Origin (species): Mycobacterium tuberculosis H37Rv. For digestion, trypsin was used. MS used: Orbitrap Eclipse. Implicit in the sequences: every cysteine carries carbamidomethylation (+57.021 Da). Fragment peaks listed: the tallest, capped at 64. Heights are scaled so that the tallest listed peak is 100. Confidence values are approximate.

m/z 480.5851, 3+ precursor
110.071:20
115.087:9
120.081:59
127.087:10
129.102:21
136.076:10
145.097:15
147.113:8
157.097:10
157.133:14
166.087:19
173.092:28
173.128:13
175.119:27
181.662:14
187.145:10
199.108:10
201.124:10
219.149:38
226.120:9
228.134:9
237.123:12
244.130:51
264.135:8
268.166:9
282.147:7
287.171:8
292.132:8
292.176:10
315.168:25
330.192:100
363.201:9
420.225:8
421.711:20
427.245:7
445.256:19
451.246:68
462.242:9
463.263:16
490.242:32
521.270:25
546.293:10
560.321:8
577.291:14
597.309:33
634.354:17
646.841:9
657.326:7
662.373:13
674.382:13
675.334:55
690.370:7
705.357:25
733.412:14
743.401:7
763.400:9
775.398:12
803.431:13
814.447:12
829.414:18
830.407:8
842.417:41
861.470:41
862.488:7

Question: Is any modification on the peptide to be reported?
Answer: Negative.

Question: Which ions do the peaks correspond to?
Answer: 175.119 y1, 363.201 y3, 705.357 y6, 842.417 y7, 421.711 y7++, 490.242 y8++, 597.309 y10++, 646.841 y11++, 219.149 a2, 110.071 H immonium, 120.081 F immonium

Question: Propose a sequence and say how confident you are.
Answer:
1. FVTLHHQVDTSR (prob. 0.99)